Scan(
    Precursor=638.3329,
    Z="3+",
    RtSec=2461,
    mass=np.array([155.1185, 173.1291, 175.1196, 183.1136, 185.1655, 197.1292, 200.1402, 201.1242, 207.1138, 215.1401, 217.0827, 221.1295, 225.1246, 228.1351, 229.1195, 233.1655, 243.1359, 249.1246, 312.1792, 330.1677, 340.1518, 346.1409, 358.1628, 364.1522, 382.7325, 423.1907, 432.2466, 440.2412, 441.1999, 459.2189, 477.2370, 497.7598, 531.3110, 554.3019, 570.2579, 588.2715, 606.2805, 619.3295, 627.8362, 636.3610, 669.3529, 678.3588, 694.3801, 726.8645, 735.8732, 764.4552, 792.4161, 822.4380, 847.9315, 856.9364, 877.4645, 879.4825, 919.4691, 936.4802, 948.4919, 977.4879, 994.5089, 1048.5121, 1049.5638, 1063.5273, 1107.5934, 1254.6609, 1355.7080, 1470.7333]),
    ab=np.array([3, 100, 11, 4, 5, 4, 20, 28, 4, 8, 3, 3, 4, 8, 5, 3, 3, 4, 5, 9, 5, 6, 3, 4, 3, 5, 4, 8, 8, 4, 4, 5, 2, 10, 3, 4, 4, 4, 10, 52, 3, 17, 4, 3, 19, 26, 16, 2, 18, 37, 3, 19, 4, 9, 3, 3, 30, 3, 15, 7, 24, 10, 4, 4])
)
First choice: TVELDTFLN(deam)DKPVQHR (firm, 99%)
Modifications: deamidation on N9
Chemical formula: C84H133N23O28
Calculated monoisotopic mass: 1911.9690 Da
Error: +4.1 ppm
Explained intensity: 85%
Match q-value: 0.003
Order not fixed by the main ion series: T1-V2, P12-V13
Peak assignments:
| m/z | ion |
|---|---|
| 173.1291 | a(2) |
| 175.1196 | y(1) |
| 183.1136 | b(2)-H2O |
| 197.1292 | int. PV |
| 200.1402 | int. VQ-CO |
| 201.1242 | b(2) |
| 215.1401 | int. EL-CO |
| 217.0827 | int. DT |
| 221.1295 | int. TF-CO |
| 225.1246 | int. EL-H2O |
| 228.1351 | int. VQ |
| 229.1195 | int. VE |
| 243.1359 | int. EL |
| 249.1246 | int. TF |
| 312.1792 | y(2) |
| 330.1677 | b(3) |
| 340.1518 | int. ELD-H2O |
| 346.1409 | int. DTF-H2O |
| 358.1628 | int. ELD |
| 364.1522 | int. DTF |
| 382.7325 | y(6)++ |
| 440.2412 | y(3) |
| 477.2370 | int. LDTF |
| 497.7598 | y(8)++ |
| 554.3019 | y(9)++ |
| 619.3295 | y(5)-NH3 |
| 627.8362 | y(10)++ |
| 636.3610 | y(5) |
| 669.3529 | y(11)-H2O++ |
| 678.3588 | y(11)++ |
| 726.8645 | y(12)-H2O++ |
| 735.8732 | y(12)++ |
| 764.4552 | y(6) |
| 792.4161 | y(13)++ |
| 847.9315 | y(14)-H2O++ |
| 856.9364 | y(14)++ |
| 879.4825 | y(7) |
| 977.4879 | y(8)-NH3 |
| 994.5089 | y(8) |
| 1107.5934 | y(9) |
| 1254.6609 | y(10) |
| 1355.7080 | y(11) |
| 1470.7333 | y(12) |

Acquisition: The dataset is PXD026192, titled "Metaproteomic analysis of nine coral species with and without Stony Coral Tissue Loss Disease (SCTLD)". Recorded for this sample: organism: Pseudodiploria strigosa; material: coral nubbin (tissue with skeleton). Enzyme used for proteolysis: trypsin. Data were collected on Orbitrap Fusion Lumos.